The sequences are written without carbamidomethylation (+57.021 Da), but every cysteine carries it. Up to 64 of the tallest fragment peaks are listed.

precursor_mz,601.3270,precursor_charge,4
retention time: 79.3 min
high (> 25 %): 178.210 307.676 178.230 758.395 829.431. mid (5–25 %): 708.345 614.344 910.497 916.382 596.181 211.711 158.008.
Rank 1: FTGLSK(+114.04)EELLK(+114.04)VAGSPGWVR [very low, 30%]
Peak labels:
- 307.676: y5++
- 758.395: y7
- 829.431: y8
- 614.344: y5
- 910.497: y9-H2O

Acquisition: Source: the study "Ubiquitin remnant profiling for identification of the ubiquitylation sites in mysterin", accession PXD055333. Origin (species): Homo sapiens. Conditions of this sample: strain: HEK293T; material: cells; genotype: mysterin RING finger and RZ finger mutant (H4014N/H4509A) overexpression; extract: K-ε-GG ubiquitin remnant peptide enrichment. Digest: trypsin. Fragmentation by HCD; spectra measured on Orbitrap Fusion Lumos.